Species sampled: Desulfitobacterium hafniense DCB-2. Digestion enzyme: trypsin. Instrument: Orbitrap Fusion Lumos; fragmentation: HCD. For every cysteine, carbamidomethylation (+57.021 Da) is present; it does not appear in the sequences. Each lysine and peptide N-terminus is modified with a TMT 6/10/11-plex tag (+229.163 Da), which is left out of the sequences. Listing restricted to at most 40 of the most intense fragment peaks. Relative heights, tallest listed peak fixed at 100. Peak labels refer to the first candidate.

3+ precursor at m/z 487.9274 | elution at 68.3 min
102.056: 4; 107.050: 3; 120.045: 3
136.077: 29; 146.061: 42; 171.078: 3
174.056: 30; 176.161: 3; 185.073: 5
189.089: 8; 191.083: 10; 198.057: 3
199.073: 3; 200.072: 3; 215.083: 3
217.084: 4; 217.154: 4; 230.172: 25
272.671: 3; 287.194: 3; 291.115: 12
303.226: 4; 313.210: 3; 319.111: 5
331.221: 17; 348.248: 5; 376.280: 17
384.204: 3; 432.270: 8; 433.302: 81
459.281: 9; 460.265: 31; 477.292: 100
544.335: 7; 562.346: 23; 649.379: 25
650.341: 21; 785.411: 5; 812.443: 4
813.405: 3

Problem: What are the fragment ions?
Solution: 376.280 y1 +K, 433.302 y2 +G, 217.154 y2²⁺, 562.346 y3 +E, 649.379 y4 +S, 812.443 y5 +Y, 331.221 b1 +T, 460.265 b2 +E, 650.341 b3 +W(+3.99), 813.405 b4 +Y, 544.335 y3-H2O, 272.671 y3-H2O²⁺, 303.226 a1, 432.270 a2, 785.411 a4, 189.089 internal SE-CO, 199.073 internal SE-H2O, 217.084 internal SE, 102.056 imm. E, 136.077 imm. Y, 230.172 tag ion

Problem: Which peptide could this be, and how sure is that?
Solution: TEW(+3.99)YSEGK (confidence 0.90)

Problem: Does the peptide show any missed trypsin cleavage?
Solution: It has none.

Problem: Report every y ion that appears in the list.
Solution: y1, y2, y3, y4 and y5.